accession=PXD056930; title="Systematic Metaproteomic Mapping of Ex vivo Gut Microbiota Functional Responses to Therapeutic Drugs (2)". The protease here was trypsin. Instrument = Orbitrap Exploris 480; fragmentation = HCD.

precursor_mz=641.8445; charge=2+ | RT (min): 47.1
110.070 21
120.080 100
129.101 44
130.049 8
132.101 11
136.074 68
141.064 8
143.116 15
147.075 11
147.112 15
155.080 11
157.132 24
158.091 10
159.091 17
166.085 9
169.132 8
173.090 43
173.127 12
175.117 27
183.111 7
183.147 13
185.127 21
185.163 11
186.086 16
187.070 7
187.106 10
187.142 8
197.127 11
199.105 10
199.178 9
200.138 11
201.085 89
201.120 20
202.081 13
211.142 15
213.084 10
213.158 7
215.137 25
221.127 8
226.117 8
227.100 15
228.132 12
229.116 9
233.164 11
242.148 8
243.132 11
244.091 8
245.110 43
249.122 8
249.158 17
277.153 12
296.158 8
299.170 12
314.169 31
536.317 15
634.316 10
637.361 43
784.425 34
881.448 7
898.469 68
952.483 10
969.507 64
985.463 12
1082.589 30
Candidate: AELANFTTFIR
Est. probability: 99%
Mods: none
Elemental formula: C59H91N15O17
Precursor error: +2.1 ppm
Bonds covered: 7 of 10
Precursor neutral mass: 1281.674 Da
Residues the ladder does not order: A1-E2, T8-I10
Peak assignments: 175.117 (y1), 536.317 (y4), 637.361 (y5), 784.425 (y6), 898.469 (y7), 969.507 (y8), 1082.589 (y9), 201.085 (b2), 314.169 (b3), 158.091 (y1-NH3), 881.448 (y7-NH3), 952.483 (y8-NH3), 296.158 (b3-H2O), 173.090 (a2), 157.132 (int LA-CO), 185.127 (int LA), 186.086 (int AN), 215.137 (int EL-CO), 221.127 (int FT-CO), 243.132 (int EL), 249.122 (int FT), 299.170 (int LAN), 120.080 (immonium F)